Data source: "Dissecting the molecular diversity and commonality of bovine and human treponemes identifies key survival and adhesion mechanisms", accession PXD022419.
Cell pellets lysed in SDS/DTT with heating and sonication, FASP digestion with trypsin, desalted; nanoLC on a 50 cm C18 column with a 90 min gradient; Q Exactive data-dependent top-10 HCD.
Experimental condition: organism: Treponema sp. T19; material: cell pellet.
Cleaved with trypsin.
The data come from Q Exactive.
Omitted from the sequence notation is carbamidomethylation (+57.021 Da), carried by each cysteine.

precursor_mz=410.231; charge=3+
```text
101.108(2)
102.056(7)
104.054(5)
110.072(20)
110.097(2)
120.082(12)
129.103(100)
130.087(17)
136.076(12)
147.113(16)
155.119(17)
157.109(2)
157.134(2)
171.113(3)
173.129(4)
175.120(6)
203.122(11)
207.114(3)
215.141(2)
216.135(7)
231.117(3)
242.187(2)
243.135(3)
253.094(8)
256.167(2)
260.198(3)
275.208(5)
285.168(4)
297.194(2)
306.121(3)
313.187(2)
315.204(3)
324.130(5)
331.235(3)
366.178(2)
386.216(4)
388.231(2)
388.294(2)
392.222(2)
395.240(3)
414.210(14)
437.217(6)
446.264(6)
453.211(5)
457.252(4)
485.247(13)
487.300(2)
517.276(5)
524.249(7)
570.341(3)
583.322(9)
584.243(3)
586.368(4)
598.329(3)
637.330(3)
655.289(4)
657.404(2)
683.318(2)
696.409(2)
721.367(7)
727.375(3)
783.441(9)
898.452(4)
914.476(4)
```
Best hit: SKVMSLHDAIK
Match confidence: secure
Molecular formula: C53H93N15O16S | Theoretical neutral mass: 1227.6645 Da | Intensity explained: 56% | Backbone bonds with an ion: 9 of 10 | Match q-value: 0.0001 | Neutral mass: 1227.671 Da | Residues the ladder does not order: S1-K2
Marked peaks:
- 101.108: imm K
- 104.054: imm M
- 110.072: imm H
- 129.103: y1-H2O
- 130.087: y1-NH3
- 147.113: y1
- 216.135: b2
- 242.187: y2-H2O
- 260.198: y2
- 297.194: b3-H2O
- 315.204: b3
- 324.130: internal HDA
- 331.235: y3
- 366.178: internal LHD
- 392.222: y7^2+
- 437.217: internal LHDA
- 446.264: y4
- 453.211: internal SLHD
- 485.247: b9^2+
- 583.322: y5
- 696.409: y6
- 783.441: y7
- 898.452: b8
- 914.476: y8
Likely co-fragmented peptide: YAVVVNR, 2+, precursor 410.74. Ions: y1 175.120, y3 388.231, y4 487.300, y5 586.368, y6 657.404